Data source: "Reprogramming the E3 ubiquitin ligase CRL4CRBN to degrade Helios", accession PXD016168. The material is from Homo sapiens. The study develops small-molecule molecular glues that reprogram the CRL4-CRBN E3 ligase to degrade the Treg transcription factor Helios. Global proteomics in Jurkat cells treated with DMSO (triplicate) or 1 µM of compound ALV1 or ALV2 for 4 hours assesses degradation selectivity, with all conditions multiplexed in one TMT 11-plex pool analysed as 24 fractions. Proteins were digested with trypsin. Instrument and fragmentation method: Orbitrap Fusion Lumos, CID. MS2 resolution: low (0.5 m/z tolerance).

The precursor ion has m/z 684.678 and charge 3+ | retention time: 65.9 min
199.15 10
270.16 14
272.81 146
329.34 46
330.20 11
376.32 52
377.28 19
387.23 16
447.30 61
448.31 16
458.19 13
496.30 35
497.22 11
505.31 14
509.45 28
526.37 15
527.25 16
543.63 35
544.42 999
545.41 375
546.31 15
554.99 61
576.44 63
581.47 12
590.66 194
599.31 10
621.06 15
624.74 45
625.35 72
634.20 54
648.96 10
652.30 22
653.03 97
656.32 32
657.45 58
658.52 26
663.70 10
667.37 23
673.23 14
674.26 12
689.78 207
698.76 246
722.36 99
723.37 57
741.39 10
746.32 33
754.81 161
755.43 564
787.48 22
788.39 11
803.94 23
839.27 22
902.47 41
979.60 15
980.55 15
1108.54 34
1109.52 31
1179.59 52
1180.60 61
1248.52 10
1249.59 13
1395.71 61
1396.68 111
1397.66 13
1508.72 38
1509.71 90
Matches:
1. TPAPEPEPC[Carbamidomethyl]EASELPAK[TMT6plex] - 0.99
PTMs: carbamidomethylation on C9 and a TMT 6/10/11-plex tag on K17
Chemical formula: C86[13C]4H143N20[15N]O31S
Calculated monoisotopic mass: 2051.0084 Da
Share of listed intensity explained: 65%
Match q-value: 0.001
Protein match: Cip1-interacting zinc finger protein (CIZ1, Q9ULV3)
Position in protein: 244-260
Measured neutral mass: 2051.012 Da
Residues the ladder does not order: T1-P2, P4-E5, P6-E7, P8-E10, S12-E13
Ion assignments: 199.15 [b2] | 270.16 [b3] | 272.81 [y3++] | 329.34 [y4++] | 376.32 [y1] | 377.28 [y1 13C] | 447.30 [y2] | 448.31 [y2 13C] | 496.30 [b5] | 497.22 [b5 13C] | 544.42 [y3] | 545.41 [y3 13C] | 554.99 [b10++] | 590.66 [b11++] | 624.74 [b12-H2O++] | 657.45 [y4] | 658.52 [y4 13C] | 689.78 [b13-H2O++ or b13-NH3++] | 698.76 [b13++] | 722.36 [b7] | 723.37 [b7 13C] | 754.81 [b14++] | 1108.54 [b10] | 1179.59 [b11] | 1395.71 [b13] | 1508.72 [b14]